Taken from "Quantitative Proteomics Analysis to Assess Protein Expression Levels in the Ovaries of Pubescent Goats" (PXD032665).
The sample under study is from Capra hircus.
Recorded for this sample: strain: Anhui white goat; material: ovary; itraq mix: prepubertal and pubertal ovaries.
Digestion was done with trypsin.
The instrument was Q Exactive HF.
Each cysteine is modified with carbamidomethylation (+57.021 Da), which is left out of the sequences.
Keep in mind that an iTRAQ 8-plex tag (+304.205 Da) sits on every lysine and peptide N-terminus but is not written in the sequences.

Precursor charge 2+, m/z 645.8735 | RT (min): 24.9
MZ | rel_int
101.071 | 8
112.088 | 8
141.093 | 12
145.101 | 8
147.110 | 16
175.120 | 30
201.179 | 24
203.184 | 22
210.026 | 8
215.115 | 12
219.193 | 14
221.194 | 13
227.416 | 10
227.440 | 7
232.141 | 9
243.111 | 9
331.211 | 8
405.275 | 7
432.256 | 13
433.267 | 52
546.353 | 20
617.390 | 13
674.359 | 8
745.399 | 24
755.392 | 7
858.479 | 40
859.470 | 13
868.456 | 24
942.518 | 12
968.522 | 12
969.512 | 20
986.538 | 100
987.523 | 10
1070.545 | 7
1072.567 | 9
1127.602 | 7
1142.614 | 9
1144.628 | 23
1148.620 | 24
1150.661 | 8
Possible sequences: {"QLANQTVGR": "confident, 99%"}
Mods: only the fixed ones; Formula: C47[13C]7H95N18[15N]O17; Calculated monoisotopic mass: 1289.7359 Da; Share of listed intensity explained: 39%; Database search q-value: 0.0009; Residues the ladder does not order: N4-Q5
Fragment annotation: 101.071 (imm Q), 112.088 (imm R-17), 175.120 (y1), 215.115 (y2-17), 232.141 (y2), 331.211 (y3), 405.275 (a1), 432.256 (y4), 433.267 (b1), 546.353 (b2), 617.390 (b3), 674.359 (y6), 745.399 (y7), 858.479 (y8), 942.518 (b6-18)